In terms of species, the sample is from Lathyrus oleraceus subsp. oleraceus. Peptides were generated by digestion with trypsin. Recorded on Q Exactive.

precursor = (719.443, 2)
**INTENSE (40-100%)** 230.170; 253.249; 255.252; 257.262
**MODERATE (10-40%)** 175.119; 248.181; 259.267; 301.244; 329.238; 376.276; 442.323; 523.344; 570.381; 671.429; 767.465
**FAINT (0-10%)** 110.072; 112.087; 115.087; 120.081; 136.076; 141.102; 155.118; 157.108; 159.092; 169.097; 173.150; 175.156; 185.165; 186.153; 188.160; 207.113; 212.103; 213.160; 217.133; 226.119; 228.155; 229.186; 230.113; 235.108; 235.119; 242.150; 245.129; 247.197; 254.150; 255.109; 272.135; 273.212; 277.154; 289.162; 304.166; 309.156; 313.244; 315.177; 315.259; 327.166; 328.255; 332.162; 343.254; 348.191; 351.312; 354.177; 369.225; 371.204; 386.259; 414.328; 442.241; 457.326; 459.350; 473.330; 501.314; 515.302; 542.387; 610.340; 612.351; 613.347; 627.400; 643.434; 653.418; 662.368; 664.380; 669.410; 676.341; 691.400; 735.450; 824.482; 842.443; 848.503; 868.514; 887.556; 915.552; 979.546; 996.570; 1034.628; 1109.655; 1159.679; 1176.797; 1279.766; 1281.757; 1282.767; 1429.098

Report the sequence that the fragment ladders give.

Since the precursor at m/z 719.443 has charge 2+, its neutral mass is 1436.871 Da.

y series, C-terminal end first, starting from the mass of water plus a proton (19.018):
y1 376.276: +357.258 = K(+229.16)
y2 523.344: +147.068 = F
y4 767.465: +244.121 = a gap that could be F + P, or L/I + M
y5 868.514: +101.049 = T
y6 996.570: +128.056 = Q
y7 1109.655: +113.085 = L/I
Subtract the last y ion from the whole peptide (MH+): 328.22 = V with the terminal +229.16

b ladder (N-terminus first), start = proton (1.007):
b1 329.238: +328.231 = V with the terminal +229.16
b2 442.323: +113.085 = L/I
b3 570.381: +128.058 = Q
b4 671.429: +101.048 = T
b6 915.552: +244.123 = a gap that could be F + P, or L/I + M
Step from the final b ion to the whole peptide (MH+ - H2O): 504.32 = a gap that could be F + K(+229.16)

Together the steps give (tmt)-VLQT<gap 244.123>FK(tmt), with each open stretch written as its mass. Leu and Ile weigh the same, so both are written L.

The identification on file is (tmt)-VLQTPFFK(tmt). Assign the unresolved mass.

Gap 244.123 -> PF (244.121)
Its calculated mass is 1436.880 Da, and the precursor gives 1436.871.

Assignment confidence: strong
Peak assignments:
120.081,F immonium
230.170,cleaved tag
301.244,a1
309.156,int. QTP-H2O
327.166,int. QTP
329.238,b1
376.276,y1
414.328,a2
442.323,b2
523.344,y2
542.387,a3
570.381,b3
643.434,a4
653.418,b4-H2O
671.429,b4
767.465,y4
868.514,y5
887.556,a6
915.552,b6
979.546,y6-NH3
996.570,y6
1109.655,y7